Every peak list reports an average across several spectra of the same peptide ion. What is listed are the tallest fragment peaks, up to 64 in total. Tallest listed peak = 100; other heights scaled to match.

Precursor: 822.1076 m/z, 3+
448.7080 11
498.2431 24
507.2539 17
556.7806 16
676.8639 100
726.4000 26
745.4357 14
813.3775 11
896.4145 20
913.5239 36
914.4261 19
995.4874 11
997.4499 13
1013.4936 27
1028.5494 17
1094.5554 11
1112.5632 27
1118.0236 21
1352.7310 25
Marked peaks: {"y13^2": 676.8639, "y9": 913.5239, "b9": 1013.4936, "b10": 1112.5632, "y14^2": 726.4000, "y13": 1352.7310, "b8-H2O": 896.4145, "b8": 914.4261, "y10": 1028.5494, "y7": 745.4357, "b7": 813.3775, "b9-H2O": 995.4874, "b10-H2O": 1094.5554}
Proposed sequence: WQAQDLATVVPNLDPAGLDLLSK
Confidence: 0.90
PTMs: none | From protein: Cell division control protein 2 homolog (CDC2, P23111) | Residues whose order the peaks leave open: W1-A7, P11-L13, P15-A16, G17-K23

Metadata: Sampled organism(s): Zea mays. The method of fragmentation was CID.